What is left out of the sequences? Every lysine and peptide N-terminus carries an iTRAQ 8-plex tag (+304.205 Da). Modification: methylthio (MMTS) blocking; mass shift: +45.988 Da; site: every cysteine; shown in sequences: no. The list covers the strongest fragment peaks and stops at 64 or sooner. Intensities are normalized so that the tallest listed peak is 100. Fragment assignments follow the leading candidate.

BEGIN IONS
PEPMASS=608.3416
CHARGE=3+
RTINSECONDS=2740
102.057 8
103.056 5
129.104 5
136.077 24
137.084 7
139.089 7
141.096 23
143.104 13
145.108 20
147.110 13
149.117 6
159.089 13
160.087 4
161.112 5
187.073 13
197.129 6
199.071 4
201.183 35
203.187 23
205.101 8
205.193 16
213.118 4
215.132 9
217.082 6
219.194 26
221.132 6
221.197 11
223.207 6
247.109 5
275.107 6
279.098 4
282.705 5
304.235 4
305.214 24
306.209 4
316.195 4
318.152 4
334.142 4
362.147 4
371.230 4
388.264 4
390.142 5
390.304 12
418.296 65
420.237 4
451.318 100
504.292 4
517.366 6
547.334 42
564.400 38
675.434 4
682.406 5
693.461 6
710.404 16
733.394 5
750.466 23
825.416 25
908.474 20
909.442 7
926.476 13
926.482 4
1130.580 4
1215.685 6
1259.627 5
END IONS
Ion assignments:
mz,ion
451.32,y1
564.40,y2
282.71,y2++
750.47,y4
418.30,b1
547.33,b2
710.40,b3
825.42,b4
926.48,b5
1130.58,b7
1259.63,b8
675.43,y3-H2O
908.47,b5-H2O
390.30,a1
682.41,a3
187.07,int. GE
199.07,int. DT-H2O
217.08,int. DT
279.10,int. YD
334.14,int. FGE
136.08,immonium Y
305.21,whole tag
Potential peptides:
  IEYDTFGELK: 0.99
Modifications: only the fixed ones | Error: +3.1 ppm | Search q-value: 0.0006 | From protein: Fumarate hydratase, mitochondrial (FH, P07954) | Precursor neutral mass: 1822.003 Da | Order not shown by the fragments: none

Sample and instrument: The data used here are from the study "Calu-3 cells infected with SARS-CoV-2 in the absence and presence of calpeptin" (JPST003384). The sample was prepared from Homo sapiens. The proteins had been digested by trypsin. The spectra were recorded on TripleTOF 5600.